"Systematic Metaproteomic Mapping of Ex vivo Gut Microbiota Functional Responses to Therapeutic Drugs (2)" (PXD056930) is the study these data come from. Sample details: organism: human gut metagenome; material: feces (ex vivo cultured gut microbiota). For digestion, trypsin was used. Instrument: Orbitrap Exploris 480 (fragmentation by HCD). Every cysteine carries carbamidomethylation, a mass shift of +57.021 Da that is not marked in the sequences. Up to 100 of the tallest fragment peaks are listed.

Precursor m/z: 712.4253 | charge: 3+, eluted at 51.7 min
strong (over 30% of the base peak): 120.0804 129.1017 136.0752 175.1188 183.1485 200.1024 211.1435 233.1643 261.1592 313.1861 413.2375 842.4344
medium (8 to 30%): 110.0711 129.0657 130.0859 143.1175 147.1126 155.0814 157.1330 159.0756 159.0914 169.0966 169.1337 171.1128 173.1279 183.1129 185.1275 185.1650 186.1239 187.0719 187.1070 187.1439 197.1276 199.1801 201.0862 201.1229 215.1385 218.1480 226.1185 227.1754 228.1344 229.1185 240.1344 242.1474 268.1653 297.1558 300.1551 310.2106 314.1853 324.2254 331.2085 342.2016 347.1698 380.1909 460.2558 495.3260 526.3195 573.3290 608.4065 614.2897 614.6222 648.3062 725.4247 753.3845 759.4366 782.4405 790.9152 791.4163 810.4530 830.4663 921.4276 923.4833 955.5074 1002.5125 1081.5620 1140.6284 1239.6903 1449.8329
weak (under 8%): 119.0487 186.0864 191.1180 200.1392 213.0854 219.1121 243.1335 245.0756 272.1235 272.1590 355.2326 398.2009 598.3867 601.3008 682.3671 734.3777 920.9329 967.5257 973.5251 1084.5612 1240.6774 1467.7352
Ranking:
1) IFAQLLPLVGKLPAAGEAQKA | 0.90
Calculated monoisotopic mass: 2134.2514 Da; Mass error: +1.2 ppm; Cleavages seen: 9 of 20; Precursor neutral mass: 2134.254 Da; Residues the ladder does not order: I1-F2, A3-Q4, P7-L8, G10-K11, P13-Q19, K20-A21
Fragment assignments: 120.0804 is imm. F | 200.1024 is AAG internal | 200.1392 is y(2)-H2O | 201.1229 is y(2)-NH3 | 218.1480 is y(2) | 233.1643 is a(2) | 240.1344 is PAA internal | 261.1592 is b(2) | 297.1558 is PAAG internal | 310.2106 is PLV internal | 313.1861 is AQL internal | 314.1853 is b(3)-H2O | 324.2254 is LLP internal | 347.1698 is FAQ internal | 355.2326 is QLL internal | 460.2558 is b(4) | 495.3260 is PLVGK internal | 573.3290 is b(5) | 608.4065 is PLVGKL internal | 725.4247 is y(15)++ | 842.4344 is y(9) | 955.5074 is y(10) | 1140.6284 is y(12) | 1239.6903 is y(13) | 1449.8329 is y(15)